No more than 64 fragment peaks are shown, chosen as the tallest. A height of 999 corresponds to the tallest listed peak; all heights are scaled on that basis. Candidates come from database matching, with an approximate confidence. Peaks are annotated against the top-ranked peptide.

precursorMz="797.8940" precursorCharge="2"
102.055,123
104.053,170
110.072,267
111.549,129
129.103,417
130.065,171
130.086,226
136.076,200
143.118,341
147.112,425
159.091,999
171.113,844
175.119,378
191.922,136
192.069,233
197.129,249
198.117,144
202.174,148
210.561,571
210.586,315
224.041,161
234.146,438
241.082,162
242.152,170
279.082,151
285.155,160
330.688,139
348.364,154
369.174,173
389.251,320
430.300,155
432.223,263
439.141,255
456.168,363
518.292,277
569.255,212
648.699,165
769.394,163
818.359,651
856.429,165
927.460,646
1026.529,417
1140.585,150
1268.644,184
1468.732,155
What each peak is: 175.12 is y1+ +R, 389.25 is y3+ +TL, 769.39 is y7+, 856.43 is y8+ +S, 927.46 is y9+ +A, 1026.53 is y10+ +V, 1268.64 is y12+ +EI, 456.17 is b4+, 569.26 is b5+ +I, 439.14 is b4-NH3+, 102.06 is imm. E, 110.07 is imm. H
Putative IDs:
1. NPDEIVASHGADTLR (prob. 99%)
Precursor error: -0.8 ppm
Matched intensity: 27%
Protein: Leucine--tRNA ligase (leuS, P36430)
Precursor neutral mass: 1593.773 Da
Cleavage: one end was not made by the enzyme
Order taken from the database: N1-D3, H9-D12, T13-L14

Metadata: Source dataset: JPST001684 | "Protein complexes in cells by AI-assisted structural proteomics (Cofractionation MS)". This sample is of Bacillus subtilis subsp. subtilis str. 168 origin. The study maps protein–protein interactions in Bacillus subtilis by combining in-cell crosslinking MS, co-fractionation MS and AlphaFold-Multimer structure prediction. In this co-fractionation dataset, lysates of cells crosslinked in vivo with DSSO and of untreated cells (three replicates each) were separated by size exclusion chromatography and fractions analysed by label-free LC-MS/MS to compare co-elution profiles. Sample conditions: strain: 168. Protein digestion was performed with trypsin. The peptides were measured on Q Exactive.